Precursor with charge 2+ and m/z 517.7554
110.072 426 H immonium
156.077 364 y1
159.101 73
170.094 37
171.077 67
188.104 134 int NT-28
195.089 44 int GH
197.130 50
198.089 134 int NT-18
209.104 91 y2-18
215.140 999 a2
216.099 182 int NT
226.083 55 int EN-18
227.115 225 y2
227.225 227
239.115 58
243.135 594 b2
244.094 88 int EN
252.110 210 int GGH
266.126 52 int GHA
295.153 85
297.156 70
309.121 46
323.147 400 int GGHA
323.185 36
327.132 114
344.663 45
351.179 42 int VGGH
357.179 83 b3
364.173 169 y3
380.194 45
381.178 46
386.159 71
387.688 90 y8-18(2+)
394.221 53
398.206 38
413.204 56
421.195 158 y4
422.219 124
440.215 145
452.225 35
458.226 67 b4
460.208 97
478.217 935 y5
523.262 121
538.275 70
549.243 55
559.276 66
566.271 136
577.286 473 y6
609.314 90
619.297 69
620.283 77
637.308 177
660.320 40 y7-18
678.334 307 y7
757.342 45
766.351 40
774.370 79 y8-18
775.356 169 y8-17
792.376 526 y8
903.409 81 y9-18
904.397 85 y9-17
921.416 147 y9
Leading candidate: LENTVGGHAH
Match confidence: confident, 99%
Mods: none
Formula: C43H67N15O15
Precursor mass error: +2.1 ppm
Intensity explained: 74%
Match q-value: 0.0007
Species: Danio rerio
Order not shown by the fragments: none

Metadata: Sample from Danio rerio. The digesting enzyme was trypsin. Peptide fragmentation: HCD.